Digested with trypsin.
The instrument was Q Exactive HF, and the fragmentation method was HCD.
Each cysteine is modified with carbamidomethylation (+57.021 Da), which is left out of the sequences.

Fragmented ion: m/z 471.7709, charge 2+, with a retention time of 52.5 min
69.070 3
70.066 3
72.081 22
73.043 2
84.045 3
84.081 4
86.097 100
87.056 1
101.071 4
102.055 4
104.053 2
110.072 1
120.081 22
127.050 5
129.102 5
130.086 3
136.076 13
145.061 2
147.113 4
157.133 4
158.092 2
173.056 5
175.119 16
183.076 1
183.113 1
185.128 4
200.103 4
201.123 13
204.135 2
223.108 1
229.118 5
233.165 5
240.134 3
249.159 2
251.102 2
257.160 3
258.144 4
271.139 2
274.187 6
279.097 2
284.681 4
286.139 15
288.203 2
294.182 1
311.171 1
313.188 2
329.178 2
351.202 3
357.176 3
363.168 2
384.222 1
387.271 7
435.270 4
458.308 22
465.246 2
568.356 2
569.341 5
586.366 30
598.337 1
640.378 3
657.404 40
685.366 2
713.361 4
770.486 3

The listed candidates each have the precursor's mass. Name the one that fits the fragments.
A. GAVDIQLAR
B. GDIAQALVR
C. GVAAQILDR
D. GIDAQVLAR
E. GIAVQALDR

(B)
Count of matched b and y ions: 1 for A, 10 for B, 1 for C, 6 for D and 2 for E.

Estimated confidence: 99%
Annotated peaks:
* 86.10 = imm L/I
* 657.40 = y6+
* 586.37 = y5+
* 458.31 = y4+
* 72.08 = imm V
* 175.12 = y1+
* 286.14 = b3+
* 201.12 = internal-DI-CO
* 387.27 = y3+
* 274.19 = y2+
* 229.12 = internal-DI
* 173.06 = b2+
* 569.34 = y5-NH3+
* 185.13 = internal-IA
* 200.10 = internal-AQ
* 157.13 = internal-IA-CO
* 258.14 = a3+
* 101.07 = imm Q
* 84.05 = imm Q-NH3
* 357.18 = b4+
* 770.49 = y7+
* 257.16 = y2-NH3+
* 640.38 = y6-NH3+
* 145.06 = a2+
* 271.14 = internal-AQA
* 313.19 = internal-IAQ
* 158.09 = y1-NH3+
* 384.22 = internal-IAQA